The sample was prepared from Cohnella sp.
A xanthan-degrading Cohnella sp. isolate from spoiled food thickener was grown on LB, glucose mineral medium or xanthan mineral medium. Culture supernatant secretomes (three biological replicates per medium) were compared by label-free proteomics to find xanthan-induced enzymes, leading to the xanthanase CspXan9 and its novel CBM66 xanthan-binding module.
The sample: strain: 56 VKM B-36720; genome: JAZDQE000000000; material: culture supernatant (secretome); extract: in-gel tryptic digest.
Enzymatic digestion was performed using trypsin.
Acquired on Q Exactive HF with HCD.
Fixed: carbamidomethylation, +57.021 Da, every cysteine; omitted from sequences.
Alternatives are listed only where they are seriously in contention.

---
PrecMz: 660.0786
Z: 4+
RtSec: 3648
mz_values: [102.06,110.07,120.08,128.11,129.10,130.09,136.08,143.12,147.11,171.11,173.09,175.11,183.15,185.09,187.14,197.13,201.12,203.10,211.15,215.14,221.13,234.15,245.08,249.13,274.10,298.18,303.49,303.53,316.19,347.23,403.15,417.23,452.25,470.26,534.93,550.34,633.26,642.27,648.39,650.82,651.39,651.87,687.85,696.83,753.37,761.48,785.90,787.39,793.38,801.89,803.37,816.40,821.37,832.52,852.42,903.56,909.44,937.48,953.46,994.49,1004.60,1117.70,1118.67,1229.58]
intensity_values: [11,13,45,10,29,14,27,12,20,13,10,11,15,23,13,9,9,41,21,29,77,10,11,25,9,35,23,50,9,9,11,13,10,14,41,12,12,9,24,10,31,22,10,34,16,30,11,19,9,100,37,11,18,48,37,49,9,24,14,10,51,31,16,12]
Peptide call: TFSADELGITPLYFEHSFFCKK
Assignment confidence: 0.99
Alternatives: n/a
Molecular formula: C124H177N27O35S | Calculated mass: 2636.2621 Da | Mass error: +8.8 ppm | Share of listed intensity explained: 42% | Cleavages seen: 11 of 21 | Protein: Sulfate adenylyltransferase (sat, A0ABT6T9I5) | Position in protein: 310-331 | Precursor neutral mass: 2636.285 Da | Residues whose order the peaks leave open: T1-F2, S3-L7, F14-E15, S17-K21
Fragment ions: imm(E) 102.06, imm(H) 110.07, imm(F) 120.08, y1-18 129.10, y1-17 130.09, imm(Y) 136.08, y1 147.11, a2 221.13, b2 249.13, int SAD 274.10, int SADE 403.15, y12(3+) 534.93, b6-18 633.26, y10(2+) 696.83, y11(2+) 753.37, y12-17(2+) 793.38, y12(2+) 801.89, y6 816.40, b8 821.37, y13(2+) 852.42, y15(2+) 937.48, y7 953.46, y9 1229.58
Likely co-fragmented peptide: TTLTAAITTVLSK [z=2] - b2 203.10, y2 234.15, b3 316.19, y3 347.23, b4 417.23, y6 648.39, y7 761.48, y8 832.52, y9 903.56, y10 1004.60